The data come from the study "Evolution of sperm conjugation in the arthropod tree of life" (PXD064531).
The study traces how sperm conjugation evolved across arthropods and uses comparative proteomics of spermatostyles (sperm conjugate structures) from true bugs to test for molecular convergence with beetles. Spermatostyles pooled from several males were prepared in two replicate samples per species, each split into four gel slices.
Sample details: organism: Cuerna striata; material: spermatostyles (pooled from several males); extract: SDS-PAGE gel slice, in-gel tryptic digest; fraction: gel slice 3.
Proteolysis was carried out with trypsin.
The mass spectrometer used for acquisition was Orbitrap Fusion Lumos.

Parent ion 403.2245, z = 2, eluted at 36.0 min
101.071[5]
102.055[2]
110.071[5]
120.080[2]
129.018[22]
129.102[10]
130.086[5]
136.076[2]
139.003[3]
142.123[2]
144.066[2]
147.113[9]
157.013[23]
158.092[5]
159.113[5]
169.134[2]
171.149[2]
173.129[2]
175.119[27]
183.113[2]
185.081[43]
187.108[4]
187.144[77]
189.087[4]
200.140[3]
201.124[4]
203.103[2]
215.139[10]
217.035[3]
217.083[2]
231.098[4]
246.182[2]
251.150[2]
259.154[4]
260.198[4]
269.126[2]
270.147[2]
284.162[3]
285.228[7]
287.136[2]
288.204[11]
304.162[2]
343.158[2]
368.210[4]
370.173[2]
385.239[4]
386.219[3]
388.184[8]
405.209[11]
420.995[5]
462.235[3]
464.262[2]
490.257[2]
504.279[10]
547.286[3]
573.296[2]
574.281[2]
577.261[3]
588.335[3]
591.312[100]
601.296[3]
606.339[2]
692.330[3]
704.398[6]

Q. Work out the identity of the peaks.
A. 102.055 (immonium E), 158.092 (y1-NH3), 159.113 (internal SV-CO), 173.129 (internal LS-CO), 175.119 (y1), 183.113 (internal LS-H2O), 187.108 (internal SV), 187.144 (a2), 201.124 (internal LS), 203.103 (internal TE-CO), 215.139 (b2), 231.098 (internal TE), 284.162 (b3-H2O), 287.136 (y2-NH3), 304.162 (y2), 388.184 (y3-NH3), 405.209 (y3), 504.279 (y4), 573.296 (y5-H2O), 574.281 (y5-NH3), 591.312 (y5), 704.398 (y6)

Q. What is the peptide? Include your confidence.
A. TLSVTER [99%]

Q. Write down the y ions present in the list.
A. y1, y2, y3, y4, y5 and y6.

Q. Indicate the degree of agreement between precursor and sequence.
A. The error is +0.4 ppm relative to the theoretical m/z of 403.2243.